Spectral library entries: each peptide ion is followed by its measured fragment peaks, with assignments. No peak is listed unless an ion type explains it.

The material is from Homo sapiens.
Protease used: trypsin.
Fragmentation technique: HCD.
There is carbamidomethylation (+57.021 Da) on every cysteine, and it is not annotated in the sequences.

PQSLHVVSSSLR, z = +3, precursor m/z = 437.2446
110.071 30 (immonium H)
175.119 28 (y1)
226.118 7 (b2)
282.150 57 (b5²⁺)
331.684 24 (b6²⁺)
338.181 7 (SLH internal)
375.233 5 (y3)
381.215 5 (b7²⁺)
408.221 9 (b4-H2O)
426.234 8 (b4)
442.749 10 (y8²⁺)
462.265 21 (y4)
535.294 8 (a5)
542.805 6 (y10²⁺)
549.298 98 (y5)
563.291 50 (b5)
598.324 18 (y11-NH3²⁺)
648.366 100 (y6)
747.434 24 (y7)
884.500 6 (y8)
Reliability: high, 99%

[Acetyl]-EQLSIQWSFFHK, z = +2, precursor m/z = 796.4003
110.071 9 (immonium H)
120.080 6 (immonium F)
129.102 8 (y1-H2O)
130.086 5 (y1-NH3)
144.066 5 (a1)
147.113 16 (y1)
172.061 48 (b1)
173.128 22 (LS-CO internal)
201.123 23 (LS internal)
242.149 7 (QL internal)
266.161 10 (y2-H2O)
284.171 21 (y2)
285.134 5 (FH internal)
300.119 100 (b2)
385.208 5 (a3)
413.202 33 (b3)
431.239 22 (y3)
482.224 58 (b4-H2O)
500.236 9 (b4)
578.307 9 (y4)
590.308 5 (y9²⁺)
595.312 16 (b5-H2O)
665.339 26 (y5)
701.871 5 (y11-H2O²⁺)
702.362 5 (y11-NH3²⁺)
851.419 45 (y6)
961.474 16 (y7-H2O)
962.456 27 (y7-NH3)
979.482 28 (y7)
1092.569 35 (y8)
1179.597 83 (y9)
Reliability: high, 99%

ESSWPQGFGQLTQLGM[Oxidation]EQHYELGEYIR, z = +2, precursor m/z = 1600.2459
110.071 12 (immonium H)
120.081 14 (immonium F)
136.075 9 (immonium Y)
159.091 37 (immonium W)
175.119 100 (y1)
226.118 33 (PQ internal)
274.119 6 (SW internal)
283.140 21 (PQG internal)
286.104 15 (b3-H2O)
288.202 20 (y2)
304.113 10 (b3)
430.208 15 (PQGF internal)
451.266 36 (y3)
462.195 9 (a4)
472.181 16 (b4-H2O)
490.190 7 (b4)
580.308 12 (y4)
615.286 24 (PQGFGQ internal)
637.330 66 (y5)
715.303 7 (b6)
750.413 50 (y6)
754.311 7 (b7-H2O)
879.456 52 (y7)
891.405 8 (a8)
901.377 12 (b8-H2O)
919.386 13 (b8)
1042.520 54 (y8)
1141.055 8 (y19²⁺)
1141.549 12 (y19²⁺+i)
1179.579 42 (y9)
1199.558 8 (b11-H2O)
1214.578 8 (y20²⁺)
1217.555 7 (b11)
1243.101 18 (y21²⁺)
1290.614 8 (y10-NH3)
1307.634 30 (y10)
1318.606 6 (b12)
1319.620 6 (b12+i)
1346.639 9 (y23-H2O²⁺)
1347.148 17 (y23-NH3²⁺)
1355.632 97 (y23²⁺)
1436.683 14 (y11)
1448.679 13 (y24²⁺)
1519.721 8 (y12-CH4SO)
1542.714 7 (b14-NH3)
1576.742 23 (y13-CH4SO)
1591.220 67 (prec-H2O²⁺)
1640.742 32 (y13)
1689.816 10 (y14-CH4SO)
1753.840 15 (y14)
1817.872 6 (y15-CH4SO)
1881.872 8 (y15)
1918.926 8 (y16-CH4SO)
1982.925 11 (y16)
2096.013 6 (y17)
Reliability: high, 99%